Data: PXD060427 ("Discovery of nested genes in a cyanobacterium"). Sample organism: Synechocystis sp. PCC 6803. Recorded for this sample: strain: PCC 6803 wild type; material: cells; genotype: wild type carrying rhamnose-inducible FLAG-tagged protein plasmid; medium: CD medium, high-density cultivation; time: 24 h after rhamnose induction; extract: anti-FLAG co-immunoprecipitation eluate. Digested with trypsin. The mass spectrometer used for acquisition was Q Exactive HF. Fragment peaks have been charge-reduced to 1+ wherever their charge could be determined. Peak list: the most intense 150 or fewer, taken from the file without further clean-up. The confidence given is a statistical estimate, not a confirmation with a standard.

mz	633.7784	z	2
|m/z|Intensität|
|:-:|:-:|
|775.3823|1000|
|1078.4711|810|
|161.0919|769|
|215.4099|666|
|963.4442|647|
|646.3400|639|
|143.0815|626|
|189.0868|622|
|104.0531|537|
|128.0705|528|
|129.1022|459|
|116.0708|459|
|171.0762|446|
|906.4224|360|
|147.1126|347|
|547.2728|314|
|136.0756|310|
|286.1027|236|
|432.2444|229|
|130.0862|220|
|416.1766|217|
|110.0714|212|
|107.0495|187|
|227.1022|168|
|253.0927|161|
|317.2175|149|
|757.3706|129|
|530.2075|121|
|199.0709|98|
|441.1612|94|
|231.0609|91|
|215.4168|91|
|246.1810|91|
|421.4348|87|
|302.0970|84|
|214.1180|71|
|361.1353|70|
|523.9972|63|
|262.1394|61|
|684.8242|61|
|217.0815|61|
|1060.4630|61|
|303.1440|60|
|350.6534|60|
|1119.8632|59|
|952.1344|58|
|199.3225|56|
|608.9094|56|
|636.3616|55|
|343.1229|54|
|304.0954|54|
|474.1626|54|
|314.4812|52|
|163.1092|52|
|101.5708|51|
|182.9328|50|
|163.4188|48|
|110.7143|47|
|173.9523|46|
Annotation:
775.3823	y7
1078.4711	y10
161.0919	a2
963.4442	y9
646.3400	y6
189.0868	b2
104.0531	immonium M
129.1022	y1-H2O
171.0762	b2-H2O
906.4224	y8
147.1126	y1
547.2728	y5
286.1027	b3-H2O
432.2444	y4
130.0862	y1-NH3
317.2175	y3
757.3706	y7-H2O
199.0709	internal TD-H2O
231.0609	internal DD
246.1810	y2
302.0970	internal DDA
361.1353	b4
217.0815	internal TD
1060.4630	y10-H2O
343.1229	b4-H2O
304.0954	internal DGM
474.1626	b5-H2O
First choice: STDGMEVDDAVK (prob. 99%)
Modifications: none; Elemental formula: C50H83N13O23S; Monoisotopic mass: 1265.5445 Da; Bonds covered: 10 of 11; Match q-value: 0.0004; Source protein: Carboxyl-terminal-processing protease (prc, P73458); Observed mass: 1265.542 Da; Order taken from the database: S1-T2